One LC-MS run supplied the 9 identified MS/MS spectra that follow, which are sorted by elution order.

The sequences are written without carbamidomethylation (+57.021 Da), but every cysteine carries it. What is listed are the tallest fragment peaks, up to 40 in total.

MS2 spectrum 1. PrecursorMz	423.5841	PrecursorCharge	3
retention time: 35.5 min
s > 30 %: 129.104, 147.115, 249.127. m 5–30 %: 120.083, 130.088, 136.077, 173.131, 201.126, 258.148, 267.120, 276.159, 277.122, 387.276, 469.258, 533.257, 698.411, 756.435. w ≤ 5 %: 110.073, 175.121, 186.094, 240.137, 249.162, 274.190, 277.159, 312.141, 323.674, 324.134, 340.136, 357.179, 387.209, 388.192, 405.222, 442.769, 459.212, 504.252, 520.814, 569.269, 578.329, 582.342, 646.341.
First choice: IDGVKPIDANVK [90%]
Chemical formula: C56H97N15O18 | Calculated mass: 1267.7136 Da | Precursor error: +13.3 ppm | Share of listed intensity explained: 47% | Bonds covered: 5 of 11
Fragment ions: 147.115 -> y_1 +K, 756.435 -> y_7, 442.769 -> y_8 2+ +K, 520.814 -> y_10 2+ +GV, 578.329 -> y_11 2+ +D, 129.104 -> y_1-H2O, 130.088 -> y_1-NH3, 201.126 -> a_2, 258.148 -> a_3

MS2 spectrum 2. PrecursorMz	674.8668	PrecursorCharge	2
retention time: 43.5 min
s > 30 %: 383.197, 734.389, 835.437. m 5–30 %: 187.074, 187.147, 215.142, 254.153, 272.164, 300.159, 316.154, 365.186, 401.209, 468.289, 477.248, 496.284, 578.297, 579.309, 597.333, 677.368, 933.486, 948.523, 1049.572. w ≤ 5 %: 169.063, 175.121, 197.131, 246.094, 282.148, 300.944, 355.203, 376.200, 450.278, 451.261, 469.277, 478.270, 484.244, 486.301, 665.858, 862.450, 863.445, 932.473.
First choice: EGLTITGVTTSNR [99%]
Chemical formula: C55H97N17O22 | Calculated mass: 1347.6994 Da | Precursor error: +14.6 ppm | Share of listed intensity explained: 79% | Bonds covered: 10 of 12
Fragment ions: 175.121 -> y_1 +R, 376.200 -> y_3 +SN, 477.248 -> y_4 +T, 578.297 -> y_5 +T, 677.368 -> y_6 +V, 734.389 -> y_7 +G, 835.437 -> y_8 +T, 948.523 -> y_9 +I, 1049.572 -> y_10 +T, 187.074 -> b_2 +EG, 300.159 -> b_3 +L, 401.209 -> b_4 +T, 169.063 -> b_2-H2O, 282.148 -> b_3-H2O, 383.197 -> b_4-H2O, 496.284 -> b_5-H2O, 597.333 -> b_6-H2O, 272.164 -> a_3, 665.858 -> precursor-H2O 2+, 187.147 -> internal LT-CO, 197.131 -> internal LT-H2O, 215.142 -> internal LT

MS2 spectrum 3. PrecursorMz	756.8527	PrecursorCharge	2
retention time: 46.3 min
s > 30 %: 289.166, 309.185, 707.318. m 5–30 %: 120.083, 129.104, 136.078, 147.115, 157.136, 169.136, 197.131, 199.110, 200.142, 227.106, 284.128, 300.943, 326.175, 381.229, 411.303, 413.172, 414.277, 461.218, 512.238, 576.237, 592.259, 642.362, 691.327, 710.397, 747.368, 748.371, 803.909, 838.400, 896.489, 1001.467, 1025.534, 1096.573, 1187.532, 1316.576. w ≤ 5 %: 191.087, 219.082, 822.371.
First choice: VPEGEYFVMGDNR [99%]
Chemical formula: C66H97N17O22S | Calculated mass: 1511.6715 Da | Precursor error: +12.8 ppm | Share of listed intensity explained: 59% | Bonds covered: 9 of 12
Fragment ions: 289.166 -> y_2 +NR, 461.218 -> y_4 +GD, 592.259 -> y_5 +M, 691.327 -> y_6 +V, 838.400 -> y_7 +F, 1001.467 -> y_8 +Y, 1187.532 -> y_10 +GE, 1316.576 -> y_11 +E, 707.318 -> y_12 2+ +P, 197.131 -> b_2 +VP, 326.175 -> b_3 +E, 512.238 -> b_5 +GE, 822.371 -> b_7 +YF, 169.136 -> a_2, 199.110 -> internal PE-CO, 227.106 -> internal PE, 284.128 -> internal PEG, 413.172 -> internal PEGE, 576.237 -> internal PEGEY, 120.083 -> Imm-F, 136.078 -> Imm-Y

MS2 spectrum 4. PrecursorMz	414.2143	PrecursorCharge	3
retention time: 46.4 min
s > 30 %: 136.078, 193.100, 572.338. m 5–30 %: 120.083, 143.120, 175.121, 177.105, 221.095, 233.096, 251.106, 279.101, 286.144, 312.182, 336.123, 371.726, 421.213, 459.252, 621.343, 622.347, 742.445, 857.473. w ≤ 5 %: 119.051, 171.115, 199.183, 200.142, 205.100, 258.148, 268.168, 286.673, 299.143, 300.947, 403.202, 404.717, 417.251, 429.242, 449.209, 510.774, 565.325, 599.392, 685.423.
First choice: GYYDGIIFHR [95%]
Chemical formula: C59H81N15O15 | Calculated mass: 1239.6037 Da | Precursor error: +14.0 ppm | Share of listed intensity explained: 80% | Bonds covered: 8 of 9
Fragment ions: 175.121 -> y_1 +R, 312.182 -> y_2 +H, 459.252 -> y_3 +F, 572.338 -> y_4 +I, 286.673 -> y_4 2+, 685.423 -> y_5 +I, 742.445 -> y_6 +G, 371.726 -> y_6 2+, 857.473 -> y_7 +D, 429.242 -> y_7 2+, 510.774 -> y_8 2+ +Y, 221.095 -> b_2 +GY, 193.100 -> a_2, 143.120 -> internal GI-CO, 171.115 -> internal GI, 251.106 -> internal YD-CO, 279.101 -> internal YD, 286.144 -> internal DGI, 336.123 -> internal YDG, 449.209 -> internal YDGI, 120.083 -> Imm-F, 136.078 -> Imm-Y

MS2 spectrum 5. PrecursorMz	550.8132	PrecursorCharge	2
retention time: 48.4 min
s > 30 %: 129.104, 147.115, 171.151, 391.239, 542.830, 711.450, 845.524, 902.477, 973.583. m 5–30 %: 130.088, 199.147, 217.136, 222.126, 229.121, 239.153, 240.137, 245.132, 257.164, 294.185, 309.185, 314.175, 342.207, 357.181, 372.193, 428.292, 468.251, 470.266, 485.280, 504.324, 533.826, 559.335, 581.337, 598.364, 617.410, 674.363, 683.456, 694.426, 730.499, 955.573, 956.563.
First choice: VVDIDMPIAK [99%]
Chemical formula: C49H85N11O15S | Calculated mass: 1099.5947 Da | Precursor error: +15.5 ppm | Share of listed intensity explained: 34% | Bonds covered: 6 of 9
Fragment ions: 147.115 -> y_1 +K, 428.292 -> y_4 +PIA, 559.335 -> y_5 +M, 674.363 -> y_6 +D, 902.477 -> y_8 +DI, 199.147 -> b_2 +VV, 314.175 -> b_3 +D, 129.104 -> y_1-H2O, 130.088 -> y_1-NH3, 171.151 -> a_2
Looks chimeric with: KQDLILPFK [z=2] - 257.164 -> b_2, 294.185 -> y_2, 372.193 -> b_3, 391.239 -> y_3, 485.280 -> b_4, 504.324 -> y_4, 598.364 -> b_5, 617.410 -> y_5, 711.450 -> b_6, 730.499 -> y_6, 845.524 -> y_7, 955.573 -> b_8, 973.583 -> y_8

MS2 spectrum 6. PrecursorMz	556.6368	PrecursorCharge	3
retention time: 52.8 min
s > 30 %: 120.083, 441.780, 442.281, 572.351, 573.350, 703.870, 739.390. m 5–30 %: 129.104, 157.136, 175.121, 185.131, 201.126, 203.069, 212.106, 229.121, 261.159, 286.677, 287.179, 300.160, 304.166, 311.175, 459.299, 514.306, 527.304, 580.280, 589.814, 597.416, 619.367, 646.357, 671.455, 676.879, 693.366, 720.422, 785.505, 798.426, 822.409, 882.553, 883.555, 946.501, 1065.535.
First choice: SDLDALSMTHPILVR [90%]
Chemical formula: C72H122N20O23S | Calculated mass: 1666.8712 Da | Precursor error: +10.4 ppm | Share of listed intensity explained: 9% | Bonds covered: 6 of 14
Fragment ions: 175.121 -> y_1 +R, 597.416 -> y_5, 527.304 -> y_9 2+, 619.367 -> y_11 2+ +AL, 676.879 -> y_12 2+ +D, 203.069 -> b_2 +SD

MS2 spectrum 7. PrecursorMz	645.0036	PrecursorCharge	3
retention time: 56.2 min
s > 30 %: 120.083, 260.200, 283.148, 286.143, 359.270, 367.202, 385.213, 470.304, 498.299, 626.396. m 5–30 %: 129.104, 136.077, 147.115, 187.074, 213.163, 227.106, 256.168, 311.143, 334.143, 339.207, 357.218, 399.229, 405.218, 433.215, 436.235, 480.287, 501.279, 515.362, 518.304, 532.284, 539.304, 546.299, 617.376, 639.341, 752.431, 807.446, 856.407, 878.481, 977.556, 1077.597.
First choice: HGGIAFGTDPEVIYDLTK [90%]
Chemical formula: C88H133N21O28 | Calculated mass: 1931.9629 Da | Precursor error: +13.5 ppm | Share of listed intensity explained: 20% | Bonds covered: 5 of 17
Fragment ions: 147.115 -> y_1 +K, 639.341 -> y_5, 752.431 -> y_6 +I, 1077.597 -> y_9 +PEV, 539.304 -> y_9 2+, 436.235 -> b_5, 856.407 -> b_9, 129.104 -> y_1-H2O, 283.148 -> b_6-H2O 2+, 120.083 -> Imm-F, 136.077 -> Imm-Y

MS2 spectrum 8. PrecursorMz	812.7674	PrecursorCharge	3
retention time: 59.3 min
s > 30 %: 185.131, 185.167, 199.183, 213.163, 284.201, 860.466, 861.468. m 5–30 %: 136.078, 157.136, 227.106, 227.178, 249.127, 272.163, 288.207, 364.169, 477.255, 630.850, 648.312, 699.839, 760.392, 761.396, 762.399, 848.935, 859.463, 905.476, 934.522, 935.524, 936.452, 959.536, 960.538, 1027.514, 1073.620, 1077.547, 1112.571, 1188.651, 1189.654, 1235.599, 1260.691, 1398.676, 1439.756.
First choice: VIAVDELGQIVDGDKIMYICGK [90%]
Chemical formula: C107H178N26O34S2 | Calculated mass: 2435.2440 Da | Precursor error: +14.9 ppm | Share of listed intensity explained: 41% | Bonds covered: 7 of 21
Fragment ions: 364.169 -> y_3 +CGK, 477.255 -> y_4 +I, 848.935 -> y_15 2+, 905.476 -> y_16 2+ +L, 1027.514 -> y_18 2+ +DE, 1112.571 -> y_20 2+ +AV, 213.163 -> b_2 +VI, 284.201 -> b_3 +A, 185.167 -> a_2, 157.136 -> internal IA-CO, 185.131 -> internal IA, 136.078 -> Imm-Y

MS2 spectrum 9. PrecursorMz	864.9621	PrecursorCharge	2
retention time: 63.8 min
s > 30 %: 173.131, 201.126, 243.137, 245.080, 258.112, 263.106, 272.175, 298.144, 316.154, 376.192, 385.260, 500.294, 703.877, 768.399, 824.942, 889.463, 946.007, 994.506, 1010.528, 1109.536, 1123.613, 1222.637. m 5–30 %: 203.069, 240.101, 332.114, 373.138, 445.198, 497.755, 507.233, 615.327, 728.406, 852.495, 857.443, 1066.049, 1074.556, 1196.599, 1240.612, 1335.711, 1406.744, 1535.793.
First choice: DFLMVGDVGYITASIK [90%]
Chemical formula: C79H125N17O24S | Calculated mass: 1727.8804 Da | Precursor error: +16.9 ppm | Share of listed intensity explained: 16% | Bonds covered: 5 of 15
Fragment ions: 852.495 -> y_8, 1123.613 -> y_11 +GDV, 263.106 -> b_2 +DF, 376.192 -> b_3 +L, 507.233 -> b_4 +M, 1335.711 -> y_13-H2O

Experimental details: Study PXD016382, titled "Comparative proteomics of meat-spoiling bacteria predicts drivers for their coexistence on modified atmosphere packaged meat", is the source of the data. Sample conditions: material: bacterial cells; medium: meat simulation medium; time: exponential growth phase. Proteins were proteolysed with trypsin. Instrument used: Q Exactive HF-X. Fragmentation used: HCD.